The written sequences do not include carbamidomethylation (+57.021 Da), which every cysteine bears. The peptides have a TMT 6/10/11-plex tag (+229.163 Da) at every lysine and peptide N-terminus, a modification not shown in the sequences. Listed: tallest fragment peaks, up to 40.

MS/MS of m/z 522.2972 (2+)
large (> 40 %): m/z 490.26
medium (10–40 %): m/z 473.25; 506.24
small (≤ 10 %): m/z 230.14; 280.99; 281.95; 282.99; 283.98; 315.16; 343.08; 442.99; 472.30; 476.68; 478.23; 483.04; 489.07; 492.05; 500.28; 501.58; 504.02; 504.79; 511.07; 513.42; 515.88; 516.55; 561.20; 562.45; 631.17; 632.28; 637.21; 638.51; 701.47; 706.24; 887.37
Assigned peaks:
* 490.26 = b2
* 473.25 = b2-NH3
* 513.42 = precursor-H2O^2
Call: IM[+15.9949]APPGGR (confidence 0.85)
Chemical formula: C42[13C]4H79N12[15N]O12S
Calculated monoisotopic mass: 1042.5796 Da
Intensity explained: 67%
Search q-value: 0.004
Neutral mass: 1042.580 Da
Residues whose order the peaks leave open: I1-M2, A3-R8

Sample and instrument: The study covers Homo sapiens and Mus musculus. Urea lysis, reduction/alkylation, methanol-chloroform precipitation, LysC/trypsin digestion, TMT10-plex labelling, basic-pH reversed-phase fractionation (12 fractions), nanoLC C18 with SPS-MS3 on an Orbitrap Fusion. Sample details: material: hippocampus; tmt channels: Ubqln2 knockout and wild type littermates mixed; method: TMT10-plex SPS-MS3, Orbitrap Fusion; fraction: 5. Digestion enzyme: trypsin. The data were collected using CID fragmentation. Expect fragment mass errors of up to 0.5 m/z.